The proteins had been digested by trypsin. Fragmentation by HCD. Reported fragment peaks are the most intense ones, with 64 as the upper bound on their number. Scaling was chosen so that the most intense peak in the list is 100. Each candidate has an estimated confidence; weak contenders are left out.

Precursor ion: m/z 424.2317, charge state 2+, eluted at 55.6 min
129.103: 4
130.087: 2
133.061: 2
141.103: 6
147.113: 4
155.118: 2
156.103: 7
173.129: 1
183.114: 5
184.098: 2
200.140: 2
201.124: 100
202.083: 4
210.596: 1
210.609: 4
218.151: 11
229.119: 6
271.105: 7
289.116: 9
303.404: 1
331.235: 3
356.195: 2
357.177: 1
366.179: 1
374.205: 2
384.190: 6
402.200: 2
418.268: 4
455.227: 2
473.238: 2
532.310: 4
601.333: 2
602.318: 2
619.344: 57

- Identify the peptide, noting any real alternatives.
  DISNSIAK
Confidence in the match: confident
Other possibilities: n/a

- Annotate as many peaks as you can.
  147.113 → y1
218.151 → y2
331.235 → y3
418.268 → y4
532.310 → y5
619.344 → y6
229.119 → b2
129.103 → y1-H2O
130.087 → y1-NH3
200.140 → y2-H2O
601.333 → y6-H2O
602.318 → y6-NH3
201.124 → a2
202.083 → internal SN
271.105 → internal SNS-H2O
289.116 → internal SNS
402.200 → internal ISNS

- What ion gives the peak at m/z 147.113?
  The ion at m/z 147.113 is y1, corresponding to the last residue (K), charge 1+.

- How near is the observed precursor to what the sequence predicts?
  The error is +4.9 ppm relative to the theoretical m/z of 424.2296.